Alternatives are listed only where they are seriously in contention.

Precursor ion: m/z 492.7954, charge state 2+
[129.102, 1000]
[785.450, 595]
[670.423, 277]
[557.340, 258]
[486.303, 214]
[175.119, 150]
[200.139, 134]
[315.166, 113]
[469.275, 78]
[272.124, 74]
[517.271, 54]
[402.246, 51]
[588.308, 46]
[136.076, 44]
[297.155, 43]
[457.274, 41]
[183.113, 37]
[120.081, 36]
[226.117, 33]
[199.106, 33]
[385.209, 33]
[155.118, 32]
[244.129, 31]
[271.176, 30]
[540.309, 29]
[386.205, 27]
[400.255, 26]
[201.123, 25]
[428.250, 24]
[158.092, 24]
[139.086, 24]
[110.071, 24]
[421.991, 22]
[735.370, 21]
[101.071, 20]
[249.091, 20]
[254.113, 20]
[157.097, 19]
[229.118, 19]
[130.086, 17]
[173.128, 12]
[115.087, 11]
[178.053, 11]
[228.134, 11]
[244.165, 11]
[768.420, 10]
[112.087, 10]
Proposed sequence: AKDIAPTLR
Probability: 0.99
Calculated mass: 983.5764 Da | Error: -0.1 ppm | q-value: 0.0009 | Precursor neutral mass: 983.576 Da
Interpreted peaks: 175.119 y1, 486.303 y4, 557.340 y5, 670.423 y6, 785.450 y7, 457.274 y8 2+, 200.139 b2, 315.166 b3, 428.250 b4, 158.092 y1-NH3, 271.176 y2-NH3, 469.275 y4-NH3, 540.309 y5-NH3, 768.420 y7-NH3, 183.113 b2-NH3, 297.155 b3-H2O, 400.255 a4, 199.106 int(PT), 201.123 int(DI-CO), 229.118 int(DI), 244.129 int(KD), 112.087 R-NH3 immonium

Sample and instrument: The biological source of the sample is Sus scrofa domesticus. The peptides come from proteins digested with trypsin. Data were collected on Q Exactive.